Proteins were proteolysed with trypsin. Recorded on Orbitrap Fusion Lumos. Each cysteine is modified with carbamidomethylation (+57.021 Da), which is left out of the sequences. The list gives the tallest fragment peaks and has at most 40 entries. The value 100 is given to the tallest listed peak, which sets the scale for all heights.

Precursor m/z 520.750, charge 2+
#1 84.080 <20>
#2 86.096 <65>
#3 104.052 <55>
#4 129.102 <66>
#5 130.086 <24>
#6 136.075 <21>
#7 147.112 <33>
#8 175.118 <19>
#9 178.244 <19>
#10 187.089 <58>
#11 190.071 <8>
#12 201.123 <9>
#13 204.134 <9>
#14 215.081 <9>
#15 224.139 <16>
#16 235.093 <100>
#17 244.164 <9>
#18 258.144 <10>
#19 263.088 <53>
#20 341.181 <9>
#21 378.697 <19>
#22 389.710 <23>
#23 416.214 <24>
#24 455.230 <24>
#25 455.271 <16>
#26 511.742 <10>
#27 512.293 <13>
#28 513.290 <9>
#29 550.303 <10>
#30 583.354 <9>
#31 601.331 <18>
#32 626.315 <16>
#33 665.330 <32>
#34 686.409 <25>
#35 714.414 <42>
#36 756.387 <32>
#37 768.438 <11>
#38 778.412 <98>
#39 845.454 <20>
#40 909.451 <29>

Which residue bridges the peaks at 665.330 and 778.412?
Measured gap 113.082 versus residue mass 113.084: a match to leucine or isoleucine (L/I).

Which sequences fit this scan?
MMIDQM(ox)KK
ID confidence: 99%

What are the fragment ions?
147.11 is y1 | 550.30 is y4 | 665.33 is y5 | 778.41 is y6 | 389.71 is y6^2+ | 909.45 is y7 | 455.23 is y7^2+ | 263.09 is b2 | 129.10 is y1-18 | 130.09 is y1-17 | 601.33 is y5-64 | 714.41 is y6-64 | 845.45 is y7-64 | 235.09 is a2 | 511.74 is precursor-18^2+ | 84.08 is immonium K-17 | 86.10 is immonium L/I | 104.05 is immonium M